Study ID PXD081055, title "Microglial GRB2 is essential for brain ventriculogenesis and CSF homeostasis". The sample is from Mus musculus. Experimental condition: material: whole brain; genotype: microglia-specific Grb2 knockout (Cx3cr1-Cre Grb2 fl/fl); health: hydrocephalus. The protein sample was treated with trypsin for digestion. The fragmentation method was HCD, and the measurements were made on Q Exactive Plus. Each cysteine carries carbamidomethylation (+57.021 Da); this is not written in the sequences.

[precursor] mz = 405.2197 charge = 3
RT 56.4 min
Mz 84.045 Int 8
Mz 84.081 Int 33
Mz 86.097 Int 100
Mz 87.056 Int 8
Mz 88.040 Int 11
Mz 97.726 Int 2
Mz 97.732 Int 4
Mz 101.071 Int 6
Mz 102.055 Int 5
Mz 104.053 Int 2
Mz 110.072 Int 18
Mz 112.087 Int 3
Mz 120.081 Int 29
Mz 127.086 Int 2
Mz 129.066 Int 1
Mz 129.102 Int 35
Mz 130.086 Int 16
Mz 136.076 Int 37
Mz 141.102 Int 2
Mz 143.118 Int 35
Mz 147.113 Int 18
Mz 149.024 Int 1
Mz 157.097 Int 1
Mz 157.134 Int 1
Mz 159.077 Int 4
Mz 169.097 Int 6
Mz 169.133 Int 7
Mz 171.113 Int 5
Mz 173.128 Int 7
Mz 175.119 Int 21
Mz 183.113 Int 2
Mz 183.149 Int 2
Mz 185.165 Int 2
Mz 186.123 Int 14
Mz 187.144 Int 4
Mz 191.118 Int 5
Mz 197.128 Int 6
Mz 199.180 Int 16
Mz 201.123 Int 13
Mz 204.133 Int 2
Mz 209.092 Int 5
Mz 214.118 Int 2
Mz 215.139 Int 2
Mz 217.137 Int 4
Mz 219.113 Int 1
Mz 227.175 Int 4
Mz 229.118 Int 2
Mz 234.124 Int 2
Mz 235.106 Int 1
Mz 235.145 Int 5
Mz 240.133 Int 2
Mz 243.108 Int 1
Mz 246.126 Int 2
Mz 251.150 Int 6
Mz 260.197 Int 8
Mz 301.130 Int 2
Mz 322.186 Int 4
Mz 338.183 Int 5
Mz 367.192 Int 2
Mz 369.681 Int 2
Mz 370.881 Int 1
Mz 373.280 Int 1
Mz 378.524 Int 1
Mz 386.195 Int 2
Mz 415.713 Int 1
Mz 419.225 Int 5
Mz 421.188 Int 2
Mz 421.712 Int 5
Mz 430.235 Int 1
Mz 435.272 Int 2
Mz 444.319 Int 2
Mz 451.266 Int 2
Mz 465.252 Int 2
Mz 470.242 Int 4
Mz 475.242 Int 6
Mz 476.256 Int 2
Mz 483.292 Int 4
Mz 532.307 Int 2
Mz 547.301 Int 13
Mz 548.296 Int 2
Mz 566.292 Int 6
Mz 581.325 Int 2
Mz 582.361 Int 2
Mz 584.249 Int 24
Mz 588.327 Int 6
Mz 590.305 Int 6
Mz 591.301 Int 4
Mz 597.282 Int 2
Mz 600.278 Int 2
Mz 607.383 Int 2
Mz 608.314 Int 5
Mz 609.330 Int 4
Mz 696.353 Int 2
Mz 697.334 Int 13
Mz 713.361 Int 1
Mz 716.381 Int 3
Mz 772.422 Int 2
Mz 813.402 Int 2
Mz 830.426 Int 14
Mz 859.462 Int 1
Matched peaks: imm(Q-NH3) at 84.045 | imm(L/I) at 86.097 | imm(N) at 87.056 | imm(Q) at 101.071 | imm(H) at 110.072 | imm(R-NH3) at 112.087 | imm(Y) at 136.076 | a2 at 143.118 | b2 at 171.113 | y1 at 175.119 | y2 at 338.183 | b4-NH3 at 367.192 | y6(2+) at 415.713 | y7(2+) at 465.252 | y3 at 475.242 | y4 at 588.327 | b6-H2O at 608.314 | y5 at 716.381 | y6-NH3 at 813.402 | y6 at 830.426
Leading candidate: GINVNQLHYR
ID confidence: high, 99%
Elemental formula: C53H84N18O15 | Monoisotopic mass: 1212.6364 Da | Precursor error: +0.8 ppm | Share of listed intensity explained: 40% | Bonds covered: 8 of 9 | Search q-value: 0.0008 | Observed mass: 1212.637 Da